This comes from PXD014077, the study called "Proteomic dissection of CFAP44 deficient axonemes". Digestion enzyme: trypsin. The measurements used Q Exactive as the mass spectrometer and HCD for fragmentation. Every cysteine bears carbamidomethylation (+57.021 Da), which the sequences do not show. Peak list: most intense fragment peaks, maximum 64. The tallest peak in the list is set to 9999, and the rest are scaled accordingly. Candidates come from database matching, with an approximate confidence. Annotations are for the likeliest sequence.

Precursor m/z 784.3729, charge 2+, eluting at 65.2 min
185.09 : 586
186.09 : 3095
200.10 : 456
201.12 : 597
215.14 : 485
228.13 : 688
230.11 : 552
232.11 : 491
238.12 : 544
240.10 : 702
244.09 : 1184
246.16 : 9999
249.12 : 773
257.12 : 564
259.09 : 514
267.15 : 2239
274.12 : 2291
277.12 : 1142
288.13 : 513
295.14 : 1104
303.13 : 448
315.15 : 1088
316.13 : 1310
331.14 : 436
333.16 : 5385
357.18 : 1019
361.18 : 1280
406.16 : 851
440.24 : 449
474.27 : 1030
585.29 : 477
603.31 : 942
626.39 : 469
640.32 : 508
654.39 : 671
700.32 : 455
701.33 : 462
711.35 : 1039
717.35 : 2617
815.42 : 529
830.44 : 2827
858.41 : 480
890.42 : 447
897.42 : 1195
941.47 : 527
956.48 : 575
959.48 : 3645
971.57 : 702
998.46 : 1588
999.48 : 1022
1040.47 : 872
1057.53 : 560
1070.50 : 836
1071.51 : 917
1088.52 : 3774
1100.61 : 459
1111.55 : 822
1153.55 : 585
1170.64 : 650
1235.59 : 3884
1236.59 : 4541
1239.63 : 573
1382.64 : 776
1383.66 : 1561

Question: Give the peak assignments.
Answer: y2+ = 246.16 | y3+ = 361.18 | y4+ = 474.27 | y5+ = 603.31 | y6+ = 717.35 | y7+ = 830.44 | y8+ = 959.48 | y9+ = 1088.52 | y10+ = 1235.59 | b2+ = 186.09 | b3+ = 333.16 | y6-NH3+ = 700.32 | y8-H2O+ = 941.47 | b3-H2O+ = 315.15 | b3-NH3+ = 316.13 | int LN = 228.13 | int NE = 244.09 | int FE-CO = 249.12 | int EE = 259.09 | int FF-CO = 267.15 | int FE = 277.12 | int FF = 295.14 | int ELN = 357.18 | int FEE = 406.16 | y10+ iso1 = 1236.59

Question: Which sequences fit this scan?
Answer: NAFFEELNEIDAR [99%]

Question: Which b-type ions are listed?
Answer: b2 and b3.

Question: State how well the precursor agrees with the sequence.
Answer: The error is -0.1 ppm, given a calculated m/z of 784.3730.

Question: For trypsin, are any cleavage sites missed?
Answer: No site was missed.

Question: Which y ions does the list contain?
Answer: y2, y3, y4, y5, y6, y7, y8, y9 and y10.